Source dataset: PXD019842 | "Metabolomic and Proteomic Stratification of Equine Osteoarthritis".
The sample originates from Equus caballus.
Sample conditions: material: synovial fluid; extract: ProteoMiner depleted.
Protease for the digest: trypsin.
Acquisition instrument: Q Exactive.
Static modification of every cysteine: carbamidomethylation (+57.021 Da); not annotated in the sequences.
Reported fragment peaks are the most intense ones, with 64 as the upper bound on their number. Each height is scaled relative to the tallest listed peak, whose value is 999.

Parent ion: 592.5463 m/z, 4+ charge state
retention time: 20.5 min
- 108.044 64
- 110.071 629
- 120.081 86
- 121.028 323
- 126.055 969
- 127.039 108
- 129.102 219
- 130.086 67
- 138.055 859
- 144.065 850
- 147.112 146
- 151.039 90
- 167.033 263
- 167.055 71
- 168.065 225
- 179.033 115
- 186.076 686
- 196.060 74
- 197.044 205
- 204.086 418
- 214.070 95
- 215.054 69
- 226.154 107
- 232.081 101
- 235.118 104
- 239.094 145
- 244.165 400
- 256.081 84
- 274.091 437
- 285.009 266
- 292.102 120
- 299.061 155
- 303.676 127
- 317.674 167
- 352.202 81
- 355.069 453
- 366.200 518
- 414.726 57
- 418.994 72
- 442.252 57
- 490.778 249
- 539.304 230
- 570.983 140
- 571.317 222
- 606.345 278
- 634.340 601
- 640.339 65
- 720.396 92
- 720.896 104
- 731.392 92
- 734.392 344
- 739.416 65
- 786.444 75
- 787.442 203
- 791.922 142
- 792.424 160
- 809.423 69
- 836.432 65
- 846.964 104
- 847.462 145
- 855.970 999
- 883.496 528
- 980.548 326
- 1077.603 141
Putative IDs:
1) HPRGSVPPPSARVEPK with O-linked sugar of composition HexNAc1Hex1NeuAc1 (+656.228 Da) (unlocalised) - highly likely, 90%
Precursor neutral mass: 2366.156 Da
Peak assignments:
- 108.044 64 "n/a"
- 110.071 629 "imm(H)"
- 120.081 86 "n/a"
- 121.028 323 "n/a"
- 126.055 969 "n/a"
- 127.039 108 "n/a"
- 129.102 219 "y1-H2O"
- 130.086 67 "y1-NH3"
- 138.055 859 "HexNAc fragment oxonium"
- 144.065 850 "HexNAc fragment oxonium"
- 147.112 146 "y1"
- 151.039 90 "n/a"
- 167.033 263 "n/a"
- 167.055 71 "n/a"
- 168.065 225 "HexNAc-2H2O oxonium"
- 179.033 115 "n/a"
- 186.076 686 "HexNAc-H2O oxonium"
- 196.060 74 "n/a"
- 197.044 205 "n/a"
- 204.086 418 "HexNAc oxonium"
- 214.070 95 "n/a"
- 215.054 69 "n/a"
- 226.154 107 "y2-H2O"
- 232.081 101 "n/a"
- 235.118 104 "b2"
- 239.094 145 "n/a"
- 244.165 400 "y2"
- 256.081 84 "n/a"
- 274.091 437 "NeuAc-H2O oxonium"
- 285.009 266 "n/a"
- 292.102 120 "NeuAc oxonium"
- 299.061 155 "n/a"
- 303.676 127 "n/a"
- 317.674 167 "b6++"
- 352.202 81 "n/a"
- 355.069 453 "n/a"
- 366.200 518 "b7++"
- 414.726 57 "b8++"
- 418.994 72 "n/a"
- 442.252 57 "y8++"
- 490.778 249 "y9++"
- 539.304 230 "y10++"
- 570.983 140 "Y0+++"
- 571.317 222 "Y0+++ M+1"
- 606.345 278 "a6"
- 634.340 601 "b6"
- 640.339 65 "int PSARVE"
- 720.396 92 "n/a"
- 720.896 104 "n/a"
- 731.392 92 "b7"
- 734.392 344 "b14++"
- 739.416 65 "n/a"
- 786.444 75 "y7"
- 787.442 203 "y15++"
- 791.922 142 "n/a"
- 792.424 160 "n/a"
- 809.423 69 "n/a"
- 836.432 65 "n/a"
- 846.964 104 "n/a"
- 847.462 145 "n/a"
- 855.970 999 "Y0++"
- 883.496 528 "y8"
- 980.548 326 "y9"
- 1077.603 141 "y10"